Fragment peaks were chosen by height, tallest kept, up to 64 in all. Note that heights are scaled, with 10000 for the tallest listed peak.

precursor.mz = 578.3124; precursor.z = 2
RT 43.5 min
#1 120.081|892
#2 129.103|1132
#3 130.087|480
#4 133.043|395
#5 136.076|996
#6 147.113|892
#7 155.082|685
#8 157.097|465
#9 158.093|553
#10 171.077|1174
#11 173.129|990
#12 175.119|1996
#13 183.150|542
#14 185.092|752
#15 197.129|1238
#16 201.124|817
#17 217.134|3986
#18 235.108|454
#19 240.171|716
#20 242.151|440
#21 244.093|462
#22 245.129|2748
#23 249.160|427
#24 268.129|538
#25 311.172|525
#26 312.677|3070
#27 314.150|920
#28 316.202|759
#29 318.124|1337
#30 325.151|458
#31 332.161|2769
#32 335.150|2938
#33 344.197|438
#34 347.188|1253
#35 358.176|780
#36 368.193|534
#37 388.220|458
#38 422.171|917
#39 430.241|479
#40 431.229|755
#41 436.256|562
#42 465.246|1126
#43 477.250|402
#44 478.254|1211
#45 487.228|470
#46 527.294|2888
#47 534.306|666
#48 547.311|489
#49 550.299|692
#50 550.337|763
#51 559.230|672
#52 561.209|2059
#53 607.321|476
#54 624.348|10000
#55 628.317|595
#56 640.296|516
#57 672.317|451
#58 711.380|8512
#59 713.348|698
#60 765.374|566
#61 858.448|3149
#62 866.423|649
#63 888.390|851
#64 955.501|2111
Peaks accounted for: 624.348 is y6 | 711.380 is y7 | 217.134 is internal-PF-CO | 858.448 is y8 | 312.677 is y6²⁺ | 527.294 is y5 | 332.161 is internal-SPF | 245.129 is internal-PF | 955.501 is y9 | 175.119 is y1 | 347.188 is y7-H2O²⁺ | 478.254 is y9²⁺ | 173.129 is a2 | 314.150 is internal-SPF-H2O | 120.081 is F immonium | 201.124 is b2 | 185.092 is internal-SP | 158.093 is y1-NH3 | 430.241 is y4 | 607.321 is y6-NH3 | 157.097 is internal-SP-CO | 235.108 is internal-FS
Best candidate: LSPFSPPSPAR (0.99)
PTMs: none
Molecular formula: C53H82N14O15
Theoretical neutral mass: 1154.6084 Da
Explained intensity: 61%
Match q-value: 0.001
Source protein: Proteoglycan 4 (PRG4, Q92954)
Residues: 1173-1183
Neutral mass: 1154.610 Da
Peptide ends: one end was not made by the enzyme

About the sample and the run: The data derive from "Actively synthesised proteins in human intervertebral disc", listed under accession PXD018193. The specimen is from Homo sapiens. Experimental condition: material: nucleus pulposus; treatment: ex vivo explant culture with heavy arginine and lysine in hypoxia (1% oxygen); time: 7 days; medium: arginine- and lysine-free alpha-MEM with 10% dialysed FBS, Arg6 and Lys4. The peptides come from proteins digested with trypsin. Measured on Orbitrap Fusion Lumos (HCD).